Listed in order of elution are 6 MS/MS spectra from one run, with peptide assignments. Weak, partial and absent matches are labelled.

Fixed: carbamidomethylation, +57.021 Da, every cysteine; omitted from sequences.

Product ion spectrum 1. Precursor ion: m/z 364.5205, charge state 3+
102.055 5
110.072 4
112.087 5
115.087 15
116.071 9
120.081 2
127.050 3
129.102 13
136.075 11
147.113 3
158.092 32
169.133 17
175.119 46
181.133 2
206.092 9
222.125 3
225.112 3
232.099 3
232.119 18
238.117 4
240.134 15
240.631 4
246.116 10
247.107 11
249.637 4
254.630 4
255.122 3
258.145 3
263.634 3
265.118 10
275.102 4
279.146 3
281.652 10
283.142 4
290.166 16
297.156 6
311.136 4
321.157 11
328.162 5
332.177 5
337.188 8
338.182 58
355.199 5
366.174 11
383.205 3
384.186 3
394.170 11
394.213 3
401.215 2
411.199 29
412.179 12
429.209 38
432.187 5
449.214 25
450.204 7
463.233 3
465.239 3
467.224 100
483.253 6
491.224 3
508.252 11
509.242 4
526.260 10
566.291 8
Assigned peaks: y3 (467.224), y2 (338.182), y1 (175.119), b4 (429.209), y1-17 (158.092), b4-18 (411.199), y3-18 (449.214), b2-18 (240.134), b4-17 (412.179), Imm-Y (136.075), y2-17 (321.157), b5-18 (508.252), b5 (526.260), y4 (566.291), b3-18 (297.156), Imm-R-17 (112.087), y5^2+ (332.177), a1 (102.055), b5-18^2+ (254.630), b5-17^2+ (255.122), b2 (258.145), b5^2+ (263.634), y3-18^2+ (225.112), a4 (401.215)
Candidate: EKGNPVEYR
Confidence: 99%
Lower-ranked matches: none
Elemental formula: C47H74N14O16; Calculated monoisotopic mass: 1090.5407 Da; Error: -1.0 ppm; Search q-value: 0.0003; Protein's organism: Salmo salar; Residues whose order the peaks leave open: E1-K2, G3-N4

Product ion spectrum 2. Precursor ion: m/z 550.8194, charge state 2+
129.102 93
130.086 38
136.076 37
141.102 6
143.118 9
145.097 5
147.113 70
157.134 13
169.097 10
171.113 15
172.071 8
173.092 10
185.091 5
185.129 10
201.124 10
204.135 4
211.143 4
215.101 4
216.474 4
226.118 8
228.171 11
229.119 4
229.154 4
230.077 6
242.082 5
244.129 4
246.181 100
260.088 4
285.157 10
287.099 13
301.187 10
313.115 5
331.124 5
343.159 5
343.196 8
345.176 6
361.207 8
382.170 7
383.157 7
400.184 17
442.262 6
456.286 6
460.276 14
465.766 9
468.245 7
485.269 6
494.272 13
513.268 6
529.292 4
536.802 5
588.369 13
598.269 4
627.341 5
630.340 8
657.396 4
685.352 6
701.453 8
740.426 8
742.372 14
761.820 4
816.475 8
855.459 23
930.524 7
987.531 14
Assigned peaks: y2 (246.181), y1-18 (129.102), y1 (147.113), y1-17 (130.086), b8 (855.459), b4 (400.184), b2 (171.113), y4 (460.276), y9 (987.531), y9^2+ (494.272), internal GND (287.099), y5 (588.369), y2-18 (228.171), internal DL-28 (201.124), b3 (285.157), y8^2+ (465.766), a2 (143.118), b7 (740.426), y6 (701.453), y3-18 (343.196), y3 (361.207), y7 (816.475), internal GN (172.071), y8 (930.524), b4-18 (382.170), b4-17 (383.157), y9-18^2+ (485.269), y4-18 (442.262), b5 (513.268), internal ND (230.077), internal NDL (343.159), y2-17 (229.154), internal DL (229.119), internal VD (215.101)
Candidate: LGNDLKVDVK
Confidence: 99%
Lower-ranked matches: none
Elemental formula: C48H85N13O16; Calculated monoisotopic mass: 1099.6237 Da; Error: +0.5 ppm; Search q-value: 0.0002; Protein's organism: Salmo salar; Residues whose order the peaks leave open: none

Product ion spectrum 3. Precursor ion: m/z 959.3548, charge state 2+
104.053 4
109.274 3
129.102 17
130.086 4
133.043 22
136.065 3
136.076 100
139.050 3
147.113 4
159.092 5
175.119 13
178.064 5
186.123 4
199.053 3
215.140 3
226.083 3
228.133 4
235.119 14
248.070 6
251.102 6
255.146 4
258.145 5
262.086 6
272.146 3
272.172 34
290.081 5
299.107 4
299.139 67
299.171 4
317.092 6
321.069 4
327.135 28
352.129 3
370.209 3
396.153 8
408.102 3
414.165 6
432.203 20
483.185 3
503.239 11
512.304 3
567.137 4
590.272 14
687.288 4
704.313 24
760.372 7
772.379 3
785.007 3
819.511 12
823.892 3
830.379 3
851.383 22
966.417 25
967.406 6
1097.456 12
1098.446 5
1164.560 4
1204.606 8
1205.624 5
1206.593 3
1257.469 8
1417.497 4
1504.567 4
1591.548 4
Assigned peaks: Imm-Y (136.076), a2 (299.139), y2 (272.172), b2 (327.135), y8 (966.417), y6 (704.313), y7 (851.383), Imm-C(cam) (133.043), y3 (432.203), y5 (590.272), y1 (175.119), y9 (1097.456), y4 (503.239), y10 (1257.469), b3-18 (396.153), internal SC (248.070), internal YS (251.102), b3 (414.165), y11 (1417.497), y2-17 (255.146), internal CC (321.069), y6-17 (687.288), internal CCMD (567.137), Imm-M (104.053), internal SCC (408.102), b4-18 (483.185)
Candidate: YYSSCCMDFNSACPR
Confidence: 99%
Lower-ranked matches: none
Elemental formula: C78H112N22O27S4; Calculated monoisotopic mass: 1916.6950 Da; Error: +0.0 ppm; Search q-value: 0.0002; Protein's organism: Salmo salar; Residues whose order the peaks leave open: none

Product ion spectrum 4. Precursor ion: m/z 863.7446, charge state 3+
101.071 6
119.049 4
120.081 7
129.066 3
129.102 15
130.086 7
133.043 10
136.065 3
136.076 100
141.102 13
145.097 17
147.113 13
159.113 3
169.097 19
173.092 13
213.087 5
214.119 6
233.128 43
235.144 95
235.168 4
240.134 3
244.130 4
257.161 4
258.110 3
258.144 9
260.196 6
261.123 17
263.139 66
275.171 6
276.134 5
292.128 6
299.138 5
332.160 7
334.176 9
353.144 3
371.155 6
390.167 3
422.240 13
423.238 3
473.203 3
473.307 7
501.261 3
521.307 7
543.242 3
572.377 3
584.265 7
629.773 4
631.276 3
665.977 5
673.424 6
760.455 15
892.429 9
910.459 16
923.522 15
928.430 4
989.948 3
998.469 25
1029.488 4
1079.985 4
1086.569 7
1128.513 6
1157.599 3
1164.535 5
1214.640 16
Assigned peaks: Imm-Y (136.076), a2 (235.144), b2 (263.139), internal PY-28 (233.128), y17^2+ (998.469), internal AP (169.097), internal PY (261.123), y7 (910.459), y1-18 (129.102), y1 (147.113), internal AP-28 (141.102), y3 (422.240), b3 (334.176), y15^2+ (892.429), y2-17 (258.144), y1-17 (130.086), y4 (521.307), internal APY (332.160), Imm-F (120.081), Imm-Q (101.071), y19^2+ (1128.513), y2 (275.171), internal PDGT (371.155), internal PD (213.087), internal FQ (276.134), y18^2+ (1079.985), y2-18 (257.161), y17-17^2+ (989.948), internal PYE (390.167), internal PYPD (473.203), internal PYPDGT (631.276)
Candidate: YVAPYPDGTSEEKNQPYEVFQK
Confidence: 90%
Lower-ranked matches: none
Elemental formula: C118H169N27O39; Calculated monoisotopic mass: 2588.2071 Da; Error: +1.9 ppm; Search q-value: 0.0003; Protein's organism: Salmo salar; Residues whose order the peaks leave open: Y1-V2, P6-D7, G8-Q15, P16-E18

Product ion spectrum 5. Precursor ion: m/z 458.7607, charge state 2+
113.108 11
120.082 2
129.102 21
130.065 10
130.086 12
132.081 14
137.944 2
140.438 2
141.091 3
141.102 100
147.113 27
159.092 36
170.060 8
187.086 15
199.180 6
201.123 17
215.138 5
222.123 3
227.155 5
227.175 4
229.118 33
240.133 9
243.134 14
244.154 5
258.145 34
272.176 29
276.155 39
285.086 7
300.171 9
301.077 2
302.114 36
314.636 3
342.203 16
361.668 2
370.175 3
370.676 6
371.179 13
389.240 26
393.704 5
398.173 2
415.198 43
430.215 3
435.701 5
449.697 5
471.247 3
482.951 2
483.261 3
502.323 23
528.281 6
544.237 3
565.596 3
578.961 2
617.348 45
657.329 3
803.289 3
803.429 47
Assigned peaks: y6 (803.429), y5 (617.348), b3 (415.198), y2 (276.155), internal WD (302.114), Imm-W (159.092), y2-18 (258.145), internal DI (229.118), a2 (272.176), y1 (147.113), y3 (389.240), y4 (502.323), y1-18 (129.102), internal DI-28 (201.123), internal DII (342.203), internal IE (243.134), y1-17 (130.086), b2 (300.171), internal II-28 (199.180), b4 (528.281), y6-17^2+ (393.704), internal IE-28 (215.138), internal II (227.175), internal DIIE (471.247)
Candidate: IWDIIEK
Confidence: 99%
Lower-ranked matches: none
Elemental formula: C44H69N9O12; Calculated monoisotopic mass: 915.5066 Da; Error: +0.3 ppm; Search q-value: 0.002; Residues whose order the peaks leave open: none

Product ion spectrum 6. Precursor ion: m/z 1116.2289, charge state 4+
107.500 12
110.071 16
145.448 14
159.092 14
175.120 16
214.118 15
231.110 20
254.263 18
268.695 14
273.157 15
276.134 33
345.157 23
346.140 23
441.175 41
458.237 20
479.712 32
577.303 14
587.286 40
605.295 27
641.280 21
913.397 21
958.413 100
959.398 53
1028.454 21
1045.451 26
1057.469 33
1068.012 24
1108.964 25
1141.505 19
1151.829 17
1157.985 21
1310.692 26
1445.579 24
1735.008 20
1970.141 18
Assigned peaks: y7 (958.413), internal PDNN (441.175), b5-18 (587.286), y8 (1057.469), b2 (276.134), y7^2+ (479.712), b5 (605.295), b9 (1045.451), b3-17 (346.140), b3-18 (345.157), b8-18 (913.397), y19^2+ (1157.985), b4-18 (458.237), b10-17 (1141.505), Imm-H (110.071), y1 (175.120), internal GGV (214.118), a5 (577.303), Imm-W (159.092)
Candidate: QFSLEPDNNISGGVEGEDCVVMESNTHAWSDVPCDFTYR
Confidence: 60%
Lower-ranked matches: none

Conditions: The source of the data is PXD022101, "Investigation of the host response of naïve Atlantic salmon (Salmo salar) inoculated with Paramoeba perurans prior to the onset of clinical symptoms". The sample material stems from Salmo salar. Experimental condition: material: blood serum. The digestion used trypsin. Setup: Q Exactive, HCD.